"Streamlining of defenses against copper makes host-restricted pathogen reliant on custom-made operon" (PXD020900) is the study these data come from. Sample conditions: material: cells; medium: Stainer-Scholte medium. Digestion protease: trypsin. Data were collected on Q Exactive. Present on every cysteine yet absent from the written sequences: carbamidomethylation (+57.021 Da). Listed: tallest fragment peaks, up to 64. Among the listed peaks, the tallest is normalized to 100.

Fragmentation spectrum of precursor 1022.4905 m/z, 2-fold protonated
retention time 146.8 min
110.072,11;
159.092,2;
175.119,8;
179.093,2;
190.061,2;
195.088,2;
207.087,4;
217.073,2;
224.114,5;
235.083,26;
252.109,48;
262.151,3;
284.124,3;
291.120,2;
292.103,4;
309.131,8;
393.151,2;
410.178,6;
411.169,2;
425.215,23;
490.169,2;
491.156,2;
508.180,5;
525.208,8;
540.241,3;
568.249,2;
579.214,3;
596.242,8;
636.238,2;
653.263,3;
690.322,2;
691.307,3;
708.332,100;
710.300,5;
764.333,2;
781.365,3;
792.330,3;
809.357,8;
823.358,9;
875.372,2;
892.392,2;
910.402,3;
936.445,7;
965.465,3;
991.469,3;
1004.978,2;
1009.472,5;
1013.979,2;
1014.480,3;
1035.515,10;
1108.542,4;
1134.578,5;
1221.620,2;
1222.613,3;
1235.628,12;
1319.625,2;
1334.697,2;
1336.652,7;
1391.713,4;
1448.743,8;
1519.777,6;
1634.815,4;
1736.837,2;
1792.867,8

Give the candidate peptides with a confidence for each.
NHGTDAGGVTVVIDPADYSR (near certain)

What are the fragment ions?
{"imm(H)": 110.072, "y1": 175.119, "internal HG": 195.088, "a2": 224.114, "b2-NH3": 235.083, "b2": 252.109, "y2": 262.151, "internal DPA": 284.124, "b3-H2O": 291.120, "b3-NH3": 292.103, "b3": 309.131, "b4-NH3": 393.151, "b4": 410.178, "y3": 425.215, "b5-NH3": 508.180, "b5": 525.208, "y4": 540.241, "a6": 568.249, "b6-NH3": 579.214, "b6": 596.242, "b7-NH3": 636.238, "b7": 653.263, "y6-H2O": 690.322, "y6-NH3": 691.307, "y6": 708.332, "b9-NH3": 792.330, "b9": 809.357, "y7": 823.358, "b10-H2O": 892.392, "b10": 910.402, "y8": 936.445, "y19^2": 965.465, "b11-H2O": 991.469, "b11": 1009.472, "precursor-NH3^2": 1013.979, "precursor-NH3^2 M+1": 1014.480, "y9": 1035.515, "b12": 1108.542, "y10": 1134.578, "b13": 1221.620, "b13 M+1": 1222.613, "y11": 1235.628, "b14-NH3": 1319.625, "y12": 1334.697, "b14": 1336.652, "y13": 1391.713, "y14": 1448.743, "y15": 1519.777, "y16": 1634.815, "y18": 1792.867}